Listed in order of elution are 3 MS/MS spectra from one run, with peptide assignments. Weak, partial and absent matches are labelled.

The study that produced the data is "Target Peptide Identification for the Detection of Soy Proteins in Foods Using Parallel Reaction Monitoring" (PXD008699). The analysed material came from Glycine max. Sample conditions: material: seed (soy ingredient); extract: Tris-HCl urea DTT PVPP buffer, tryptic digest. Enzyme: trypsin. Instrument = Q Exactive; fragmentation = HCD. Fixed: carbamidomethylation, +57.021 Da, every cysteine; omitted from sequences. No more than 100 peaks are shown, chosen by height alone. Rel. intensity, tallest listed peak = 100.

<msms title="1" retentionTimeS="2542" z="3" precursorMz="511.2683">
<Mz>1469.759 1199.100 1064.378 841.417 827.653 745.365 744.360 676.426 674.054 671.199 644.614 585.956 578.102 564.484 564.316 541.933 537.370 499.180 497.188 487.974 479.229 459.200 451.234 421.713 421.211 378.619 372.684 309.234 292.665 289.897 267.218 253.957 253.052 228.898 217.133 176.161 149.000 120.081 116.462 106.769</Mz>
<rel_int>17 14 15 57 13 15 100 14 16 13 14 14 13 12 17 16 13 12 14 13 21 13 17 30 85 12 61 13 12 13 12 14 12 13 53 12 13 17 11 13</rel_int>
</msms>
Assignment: PFSFLVPPQESQR
Match confidence: 65%
Close rivals: something unlisted - 35%
Fragment matches: 120.081 Imm-F | 217.133 a2 | 372.684 y6++ | 421.211 y7++ | 421.713 y7++ 13C | 451.234 a4 | 479.229 b4 | 744.360 y6 | 745.365 y6 13C | 841.417 y7

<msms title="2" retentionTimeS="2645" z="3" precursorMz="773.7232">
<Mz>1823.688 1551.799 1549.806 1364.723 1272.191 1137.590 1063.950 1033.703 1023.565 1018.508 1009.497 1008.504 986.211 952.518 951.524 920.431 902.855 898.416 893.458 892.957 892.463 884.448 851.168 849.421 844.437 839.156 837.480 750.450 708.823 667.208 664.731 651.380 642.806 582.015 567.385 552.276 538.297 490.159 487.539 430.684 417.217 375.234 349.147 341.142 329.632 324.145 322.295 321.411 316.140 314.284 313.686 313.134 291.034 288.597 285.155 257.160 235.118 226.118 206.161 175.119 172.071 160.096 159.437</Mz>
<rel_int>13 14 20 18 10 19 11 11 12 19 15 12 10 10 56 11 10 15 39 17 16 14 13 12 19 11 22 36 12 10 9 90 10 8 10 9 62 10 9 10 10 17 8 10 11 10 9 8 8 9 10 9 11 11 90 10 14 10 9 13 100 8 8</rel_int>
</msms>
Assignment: NGIYSPHWNLN[+0.9840]ANSVIYVTR
Match confidence: 85%
Close rivals: NGIYSPHWNLNANSVIYVTR via the M+1 peak - 5%
Error: +1.5 ppm
Fragment matches (best match): 172.071 b2 | 175.119 y1 | 235.118 internal PH | 257.160 a3 | 285.155 b3 | 324.145 internal HW | 375.234 y3 | 538.297 y4 | 651.380 y5 | 750.450 y6 | 837.480 y7 | 844.437 y14++ | 884.448 y15-NH3++ | 951.524 y8 | 1009.497 y17-NH3++ | 1137.590 y10 | 1364.723 y12

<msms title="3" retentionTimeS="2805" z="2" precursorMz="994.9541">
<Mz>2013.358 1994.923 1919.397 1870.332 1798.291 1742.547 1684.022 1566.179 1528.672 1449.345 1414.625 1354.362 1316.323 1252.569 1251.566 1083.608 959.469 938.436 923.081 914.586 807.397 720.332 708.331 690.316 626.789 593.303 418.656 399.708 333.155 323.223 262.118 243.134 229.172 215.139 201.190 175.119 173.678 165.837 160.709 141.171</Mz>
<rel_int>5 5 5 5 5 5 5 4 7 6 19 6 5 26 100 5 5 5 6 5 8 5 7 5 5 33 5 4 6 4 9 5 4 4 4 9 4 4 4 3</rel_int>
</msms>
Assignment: ELAFNYPSEMVN[+0.9840]GVFDR
Match confidence: 99%
Error: -2.5 ppm; Species: Glycine max
Fragment matches: 175.119 y1 | 215.139 a2 | 243.134 b2 | 262.118 internal FN | 333.155 internal AFN | 593.303 y5 | 690.316 y6-H2O | 708.331 y6 | 720.332 b6-H2O | 807.397 y7 | 938.436 y8 | 1251.566 y11 | 1252.569 y11 13C | 1414.625 y12 | 1528.672 y13